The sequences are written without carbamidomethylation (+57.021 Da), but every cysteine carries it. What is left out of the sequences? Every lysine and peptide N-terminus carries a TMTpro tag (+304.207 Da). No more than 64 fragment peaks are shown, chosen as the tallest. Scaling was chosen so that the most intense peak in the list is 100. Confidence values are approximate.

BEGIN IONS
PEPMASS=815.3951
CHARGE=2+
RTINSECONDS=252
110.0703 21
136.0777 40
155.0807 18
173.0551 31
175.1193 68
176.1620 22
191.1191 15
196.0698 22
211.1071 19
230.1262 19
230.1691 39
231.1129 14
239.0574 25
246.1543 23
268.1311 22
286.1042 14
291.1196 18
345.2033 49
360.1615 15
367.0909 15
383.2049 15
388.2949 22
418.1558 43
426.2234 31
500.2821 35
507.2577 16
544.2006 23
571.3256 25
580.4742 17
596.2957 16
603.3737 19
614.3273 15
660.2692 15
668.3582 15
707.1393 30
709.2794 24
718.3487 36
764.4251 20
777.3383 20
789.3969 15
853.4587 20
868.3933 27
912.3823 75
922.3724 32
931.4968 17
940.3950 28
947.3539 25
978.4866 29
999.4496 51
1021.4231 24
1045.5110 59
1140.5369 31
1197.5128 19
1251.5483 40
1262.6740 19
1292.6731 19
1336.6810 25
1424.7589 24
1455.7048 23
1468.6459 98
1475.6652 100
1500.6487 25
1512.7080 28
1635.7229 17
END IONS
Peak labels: 912.3823: y7; 175.1193: y1; 978.4866: b6; 246.1543: y2; 603.3737: b3; 1197.5128: y10
Rank 1: QGLDEMYNEAR (99%)
Modifications: only the fixed ones
Molecular formula: C62[13C]7H109N17[15N]2O24S
Theoretical neutral mass: 1628.7789 Da
Precursor mass error: -2.0 ppm
Bonds covered: 6 of 10
From protein: RUN and FYVE domain-containing protein 2 (RUFY2, Q8WXA3)
Location: 292-302
Measured neutral mass: 1628.776 Da

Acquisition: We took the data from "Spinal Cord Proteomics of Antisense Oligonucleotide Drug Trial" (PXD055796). organism=Homo sapiens. Post-mortem spinal cord tissue from C9orf72 ALS patients treated with the antisense oligonucleotide BIIB078, untreated C9orf72 ALS cases and controls was profiled by global proteomics to assess target engagement and proteome changes. Samples were TMT-multiplexed in two batches, each fractionated offline by high-pH reversed-phase chromatography. The sample: run type: fraction series; material: spinal cord tissue; extract: high-pH reversed-phase peptide fraction; fraction: 43. Proteolysis: trypsin. The measurements used Orbitrap Astral as the mass spectrometer and HCD for fragmentation.